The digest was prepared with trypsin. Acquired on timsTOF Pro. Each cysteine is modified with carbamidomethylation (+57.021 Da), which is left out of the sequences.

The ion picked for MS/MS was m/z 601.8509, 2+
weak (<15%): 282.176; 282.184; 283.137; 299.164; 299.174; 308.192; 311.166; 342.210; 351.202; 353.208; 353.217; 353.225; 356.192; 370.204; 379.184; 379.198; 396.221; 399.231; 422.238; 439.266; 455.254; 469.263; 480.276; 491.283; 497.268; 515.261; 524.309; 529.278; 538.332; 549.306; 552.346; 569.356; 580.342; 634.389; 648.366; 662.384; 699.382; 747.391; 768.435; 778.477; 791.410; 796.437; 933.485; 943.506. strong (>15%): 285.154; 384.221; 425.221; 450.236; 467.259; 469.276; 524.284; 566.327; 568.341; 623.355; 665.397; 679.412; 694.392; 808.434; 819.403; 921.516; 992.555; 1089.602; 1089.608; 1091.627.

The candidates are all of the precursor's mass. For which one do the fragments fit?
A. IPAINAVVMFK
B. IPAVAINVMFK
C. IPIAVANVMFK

Final answer: A, IPAINAVVMFK. b and y ions that find a matching peak: 12 for A, 8 for B and 7 for C.

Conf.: confident
Ion assignments: y9 (992.555) | y7 (808.434) | y8 (921.516) | y4 (524.284) | internal PAINAV (566.327) | y6 (694.392) | y3 (425.221) | y5 (623.355) | internal NAVV (384.221) | internal NAV (285.154) | internal PAINA (467.259) | y10 (1089.608) | b7 (679.412) | a6 (552.346) | b6 (580.342) | b8 (778.477) | internal PAIN (396.221) | internal AINA (370.204) | y7-NH3 (791.410) | b7-NH3 (662.384) | b3 (282.184)